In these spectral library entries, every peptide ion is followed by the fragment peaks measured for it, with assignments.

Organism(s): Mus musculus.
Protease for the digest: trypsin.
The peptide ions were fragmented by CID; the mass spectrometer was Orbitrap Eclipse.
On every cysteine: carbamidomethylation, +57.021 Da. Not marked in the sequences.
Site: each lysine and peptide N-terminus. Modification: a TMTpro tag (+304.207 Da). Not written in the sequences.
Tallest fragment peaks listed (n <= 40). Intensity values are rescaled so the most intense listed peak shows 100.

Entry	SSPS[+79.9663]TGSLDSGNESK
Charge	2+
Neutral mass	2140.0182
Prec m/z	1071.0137
MZ,Rel. Int.,assignment
451.319,12.66,y1
479.278,21.13,b2
538.352,14.75,y2
645.353,12.25,b4-H3PO4
925.491,91.89,y6
940.947,24.06,
963.941,22.34,
972.946,100.00,
989.935,24.94,
1004.015,69.19,
1005.827,14.45,
1007.017,11.94,
1013.022,18.87,
1027.488,18.99,
1031.028,15.77,
1032.163,24.73,
1032.492,29.39,
1038.163,67.48,
1038.486,74.22,
1040.510,25.83,y7
1041.993,10.96,
1046.250,13.75,
1046.500,21.44,
1046.752,26.25,
1048.989,40.94,
1053.001,70.31,
1053.484,12.87,
1055.745,16.81,
1055.998,14.71,
1118.564,48.71,b9-H3PO4
1216.541,27.78,b9
1297.654,15.25,y10
1398.698,22.66,y11
1505.701,15.31,b13-H3PO4
1564.775,41.65,y13-H3PO4
1662.750,17.58,y13
1881.911,12.81,
1882.907,20.37,
1885.916,12.48,
1887.925,18.68,
END
How sure: 0.90

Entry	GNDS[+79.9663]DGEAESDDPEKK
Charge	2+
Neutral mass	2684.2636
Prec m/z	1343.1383
MZ,Rel. Int.,assignment
451.319,1.95,y1
591.305,7.48,b3
660.327,1.94,b4-H3PO4
775.354,13.18,b5-H3PO4
793.365,3.95,
873.331,6.71,b5
883.622,7.57,y2
961.418,3.71,b7-H3PO4
999.001,1.79,y13-H3PO4^2
1032.455,1.69,b8-H3PO4
1059.395,2.86,b7
1068.994,1.52,b15-H3PO4^2
1073.697,1.80,
1091.707,7.72,y4-H2O
1108.715,7.38,
1109.717,100.00,y4
1142.047,1.73,
1161.498,5.05,b9-H3PO4
1206.734,2.75,y5-H2O
1224.744,24.85,y5
1259.475,4.09,b9
1276.140,2.34,
1303.156,2.72,
1363.557,12.70,b11-H3PO4
1381.568,2.85,
1426.803,8.51,y7
1460.571,5.97,
1461.541,13.56,b11
1478.583,44.26,b12-H3PO4
1496.595,8.65,
1555.846,2.80,y8
1558.550,2.85,b12-H2O
1576.561,33.37,b12
1626.883,6.88,y9
1704.678,2.98,b14-H3PO4
1794.935,5.69,y11-H2O
1802.655,1.75,b14
1812.946,28.37,y11
1927.973,2.70,y12
1996.995,6.82,y13-H3PO4
END
How sure: 0.99

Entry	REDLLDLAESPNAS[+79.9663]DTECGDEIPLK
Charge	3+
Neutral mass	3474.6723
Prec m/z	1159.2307
MZ,Rel. Int.,assignment
451.320,15.05,y1
523.794,11.19,b6^2
661.456,100.00,y3
680.375,8.88,b9^2
705.385,15.47,b3
723.892,6.05,b10^2
774.541,11.16,y4
885.573,5.29,y5-H2O
903.582,14.89,y5
931.553,8.91,b5
956.981,13.34,b15-H3PO4^2
966.470,11.26,y15-H3PO4^2
1009.986,5.59,y16-H3PO4^2
1010.487,9.03,y16-H3PO4^2 M+1
1046.580,43.60,b6
1072.527,5.83,
1075.630,6.74,y7
1216.059,5.43,
1230.701,8.66,b8
1235.661,7.68,y8
1238.066,8.15,b20-H3PO4^2
1238.568,20.29,b20-H3PO4^2 M+1
1287.055,5.80,b20^2
1287.557,11.19,b20^2 M+1
1302.587,11.00,b21-H3PO4^2
1303.089,27.05,b21-H3PO4^2 M+1
1345.633,6.30,
1350.625,12.94,
1359.130,22.44,b22-H3PO4^2
1359.629,50.83,b22-H3PO4^2 M+1
1359.777,8.86,
1360.746,17.82,
1399.611,5.42,b22-NH3^2
1408.118,14.03,b22^2
1408.620,34.94,b22^2 M+1
1428.763,6.46,b10-H2O
1446.774,22.47,b10
1464.700,5.77,
1465.752,15.83,y10
1609.787,9.71,
END
How sure: 0.98